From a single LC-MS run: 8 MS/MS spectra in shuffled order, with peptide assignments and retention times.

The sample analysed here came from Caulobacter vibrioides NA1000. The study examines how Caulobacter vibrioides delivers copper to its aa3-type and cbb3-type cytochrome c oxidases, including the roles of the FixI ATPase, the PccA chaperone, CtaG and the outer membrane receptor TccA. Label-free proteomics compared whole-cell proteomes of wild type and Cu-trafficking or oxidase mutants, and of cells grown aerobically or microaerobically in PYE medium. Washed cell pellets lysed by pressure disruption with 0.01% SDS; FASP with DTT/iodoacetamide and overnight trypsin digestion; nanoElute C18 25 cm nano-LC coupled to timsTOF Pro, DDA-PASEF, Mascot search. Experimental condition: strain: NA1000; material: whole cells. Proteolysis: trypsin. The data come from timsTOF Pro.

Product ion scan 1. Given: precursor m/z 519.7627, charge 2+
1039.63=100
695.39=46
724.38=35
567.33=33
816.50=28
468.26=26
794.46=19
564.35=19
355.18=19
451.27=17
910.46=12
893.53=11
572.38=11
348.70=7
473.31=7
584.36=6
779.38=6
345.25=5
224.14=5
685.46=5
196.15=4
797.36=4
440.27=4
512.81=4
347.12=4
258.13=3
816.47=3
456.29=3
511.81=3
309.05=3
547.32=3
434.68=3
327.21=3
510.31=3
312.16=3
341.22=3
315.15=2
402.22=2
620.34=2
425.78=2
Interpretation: GAWC[+57.0215]LIYR
Match confidence: 0.99
Marked peaks:
  315.15 b3
  451.27 y3
  547.32 y4-NH3
  564.35 y4
  724.38 y5
  910.46 y6
Elution time: 37.3 minutes

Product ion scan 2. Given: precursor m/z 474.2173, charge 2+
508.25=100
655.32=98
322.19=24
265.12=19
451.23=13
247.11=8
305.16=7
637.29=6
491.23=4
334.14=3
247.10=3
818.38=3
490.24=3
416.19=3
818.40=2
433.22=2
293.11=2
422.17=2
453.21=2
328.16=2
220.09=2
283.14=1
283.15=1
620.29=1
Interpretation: EYFGEFR
Match confidence: 0.99
Marked peaks:
  265.12 a2
  293.11 b2
  305.16 y2-NH3
  322.19 y2
  328.16 y5++
  334.14 internal FGE
  433.22 y3-H2O
  451.23 y3
  490.24 y4-H2O
  491.23 y4-NH3
  508.25 y4
  655.32 y5
  818.38 y6
Elution time: 31.5 minutes

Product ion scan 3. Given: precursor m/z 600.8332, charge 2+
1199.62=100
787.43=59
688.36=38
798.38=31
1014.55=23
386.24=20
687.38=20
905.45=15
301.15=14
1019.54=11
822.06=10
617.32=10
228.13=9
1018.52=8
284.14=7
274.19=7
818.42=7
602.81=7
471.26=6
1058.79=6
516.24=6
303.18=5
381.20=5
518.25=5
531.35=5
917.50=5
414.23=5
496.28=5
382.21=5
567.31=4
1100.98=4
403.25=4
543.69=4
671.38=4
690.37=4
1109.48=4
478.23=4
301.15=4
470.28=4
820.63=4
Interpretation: SVNIVAVEDVR
Match confidence: 0.99
Marked peaks:
  274.19 y2
  301.15 b3
  386.24 a4
  414.23 b4
  496.28 b5-NH3
  518.25 y4
  567.31 b6-NH3
  617.32 y5
  688.36 y6
  787.43 y7
  1014.55 y9
Elution time: 34.1 minutes

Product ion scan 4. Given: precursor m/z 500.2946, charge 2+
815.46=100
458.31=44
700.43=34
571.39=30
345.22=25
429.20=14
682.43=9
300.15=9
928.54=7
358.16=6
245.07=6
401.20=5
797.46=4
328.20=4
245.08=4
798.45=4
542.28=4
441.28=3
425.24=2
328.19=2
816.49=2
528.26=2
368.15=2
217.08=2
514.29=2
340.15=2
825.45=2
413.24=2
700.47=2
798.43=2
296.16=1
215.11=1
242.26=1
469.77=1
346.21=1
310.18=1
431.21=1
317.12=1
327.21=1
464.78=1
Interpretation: ALDEILGLR
Match confidence: 0.99
Marked peaks:
  245.07 internal DE
  300.15 b3
  327.21 y3-H2O
  328.20 y3-NH3
  340.15 internal LDE-H2O
  345.22 y3
  358.16 internal LDE
  401.20 a4
  429.20 b4
  441.28 y4-NH3
  458.31 y4
  464.78 y8++
  514.29 a5
  542.28 b5
  571.39 y5
  682.43 y6-H2O
  700.43 y6
  797.46 y7-H2O
  798.43 y7-NH3
  815.46 y7
  928.54 y8
Elution time: 39.8 minutes

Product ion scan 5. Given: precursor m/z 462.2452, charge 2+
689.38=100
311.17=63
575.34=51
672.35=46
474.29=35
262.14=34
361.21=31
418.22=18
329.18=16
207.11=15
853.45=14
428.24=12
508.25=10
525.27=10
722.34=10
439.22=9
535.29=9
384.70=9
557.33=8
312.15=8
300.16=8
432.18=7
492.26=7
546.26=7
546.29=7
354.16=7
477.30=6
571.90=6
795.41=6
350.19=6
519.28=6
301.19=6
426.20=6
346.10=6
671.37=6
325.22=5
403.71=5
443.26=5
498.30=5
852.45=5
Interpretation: AYNTLVDK
Match confidence: 0.99
Marked peaks:
  207.11 a2
  262.14 y2
  311.17 internal NTL-H2O
  329.18 internal NTL
  361.21 y3
  418.22 y7-NH3++
  432.18 b4-H2O
  474.29 y4
  546.26 b5-NH3
  557.33 y5-H2O
  575.34 y5
  671.37 y6-H2O
  672.35 y6-NH3
  689.38 y6
  852.45 y7
Elution time: 21.5 minutes

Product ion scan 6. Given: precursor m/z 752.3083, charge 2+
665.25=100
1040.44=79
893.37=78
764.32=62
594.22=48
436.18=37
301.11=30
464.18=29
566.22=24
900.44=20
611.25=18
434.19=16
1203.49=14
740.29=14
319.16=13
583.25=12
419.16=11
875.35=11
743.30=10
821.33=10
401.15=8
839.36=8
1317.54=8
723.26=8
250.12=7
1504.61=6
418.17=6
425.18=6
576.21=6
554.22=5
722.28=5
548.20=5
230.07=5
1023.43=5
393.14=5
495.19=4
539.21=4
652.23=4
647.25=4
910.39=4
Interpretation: ADNYFEVAC[+57.0215]DDGK
Match confidence: 0.99
Marked peaks:
  301.11 b3
  319.16 y3
  393.14 internal DNY
  425.18 internal NYF
  434.19 y4
  436.18 a4
  464.18 b4
  554.22 internal NYFE
  576.21 y5-H2O
  583.25 a5
  594.22 y5
  611.25 b5
  647.25 y6-H2O
  665.25 y6
  722.28 b6-H2O
  723.26 b6-NH3
  740.29 b6
  743.30 precursor-H2O++
  764.32 y7
  839.36 b7
  875.35 y8-H2O
  893.37 y8
  910.39 b8
  1040.44 y9
  1203.49 y10
  1317.54 y11
Elution time: 30.8 minutes

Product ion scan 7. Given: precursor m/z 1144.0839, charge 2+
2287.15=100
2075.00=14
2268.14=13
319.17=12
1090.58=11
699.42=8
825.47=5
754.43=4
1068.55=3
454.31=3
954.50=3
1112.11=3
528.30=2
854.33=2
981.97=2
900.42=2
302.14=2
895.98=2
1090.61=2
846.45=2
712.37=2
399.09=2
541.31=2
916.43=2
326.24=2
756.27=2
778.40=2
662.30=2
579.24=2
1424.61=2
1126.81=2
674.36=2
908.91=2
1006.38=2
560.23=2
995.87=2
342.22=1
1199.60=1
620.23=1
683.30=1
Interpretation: LVIGAWNAENEPFM[+15.9949]GPLISGR
Match confidence: 0.99
Marked peaks:
  302.14 y3-NH3
  319.17 y3
  326.24 b3
  454.31 b5
  699.42 y7
  754.43 b7
  825.47 b8
  846.45 y8
  908.91 y16-NH3++
  954.50 b9
  1068.55 b10
  1090.58 y10
  2075.00 y19
  2287.15 precursor
Elution time: 44.4 minutes

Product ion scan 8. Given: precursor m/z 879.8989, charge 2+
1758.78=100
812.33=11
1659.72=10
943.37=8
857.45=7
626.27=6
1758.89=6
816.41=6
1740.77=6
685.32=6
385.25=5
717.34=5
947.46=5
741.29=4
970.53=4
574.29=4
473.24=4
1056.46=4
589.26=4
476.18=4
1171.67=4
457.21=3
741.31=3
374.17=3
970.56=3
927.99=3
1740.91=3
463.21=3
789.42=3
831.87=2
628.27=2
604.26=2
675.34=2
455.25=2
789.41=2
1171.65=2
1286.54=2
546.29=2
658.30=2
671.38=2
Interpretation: VPFETELMADYGC[+57.0215]AR
Match confidence: 0.99
Marked peaks:
  463.21 y4
  473.24 b4
  546.29 a5
  574.29 b5
  604.26 internal PFETE
  626.27 y5
  685.32 b6-H2O
  741.29 y6
  812.33 y7
  816.41 b7
  943.37 y8
  947.46 b8
  1056.46 y9
  1286.54 y11
  1659.72 y14
  1758.78 precursor
Elution time: 39.4 minutes